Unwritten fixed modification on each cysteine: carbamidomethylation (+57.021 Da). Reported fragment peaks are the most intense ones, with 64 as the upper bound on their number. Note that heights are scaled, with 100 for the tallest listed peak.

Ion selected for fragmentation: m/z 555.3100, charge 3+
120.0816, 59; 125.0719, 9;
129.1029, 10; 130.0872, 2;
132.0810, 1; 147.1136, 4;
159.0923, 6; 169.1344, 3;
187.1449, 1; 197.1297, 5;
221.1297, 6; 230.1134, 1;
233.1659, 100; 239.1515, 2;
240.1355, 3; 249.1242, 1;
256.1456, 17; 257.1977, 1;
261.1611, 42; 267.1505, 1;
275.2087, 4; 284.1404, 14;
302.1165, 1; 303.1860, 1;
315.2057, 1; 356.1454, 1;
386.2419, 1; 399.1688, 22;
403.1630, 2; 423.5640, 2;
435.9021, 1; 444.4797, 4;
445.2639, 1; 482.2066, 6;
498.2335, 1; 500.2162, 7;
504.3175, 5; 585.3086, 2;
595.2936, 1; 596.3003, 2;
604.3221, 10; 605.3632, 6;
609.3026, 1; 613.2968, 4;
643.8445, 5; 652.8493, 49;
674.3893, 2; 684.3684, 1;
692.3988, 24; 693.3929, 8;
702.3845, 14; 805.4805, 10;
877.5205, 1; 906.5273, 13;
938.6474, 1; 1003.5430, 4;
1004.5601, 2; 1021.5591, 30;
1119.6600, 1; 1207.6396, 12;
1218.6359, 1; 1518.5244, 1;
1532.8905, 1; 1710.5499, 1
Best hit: FIVPWDTLSTTQKK (near certain, 99%)
Elemental formula: C78H122N18O22 | Monoisotopic mass: 1662.8981 Da | Error: +6.0 ppm | Protein: Metalloproteinase inhibitor 2 (TIMP2, P16035) | Protein positions: 129-142 | Neutral mass: 1662.908 Da
Identified fragments: immonium F (120.0816), y1-18 (129.1029), y1-17 (130.0872), y1 (147.1136), immonium W (159.0923), int VP-28 (169.1344), int VP (197.1297), int TQ (230.1134), a2 (233.1659), int PW-28 (256.1456), y2-18 (257.1977), b2 (261.1611), y2 (275.2087), int PW (284.1404), int WD (302.1165), y5^2 (303.1860), y3-17 (386.2419), int PWD (399.1688), int WDT (403.1630), int VPWD (498.2335), int PWDT (500.2162), y4 (504.3175), y10^2 (604.3221), y5 (605.3632), int PWDTL (613.2968), y11-18^2 (643.8445), y11^2 (652.8493), y6-18 (674.3893), y6 (692.3988), y12^2 (702.3845), y7 (805.4805), y8 (906.5273), y9-18 (1003.5430), y9 (1021.5591), y10 (1207.6396)

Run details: Material from Homo sapiens was analysed. Fragmented using HCD.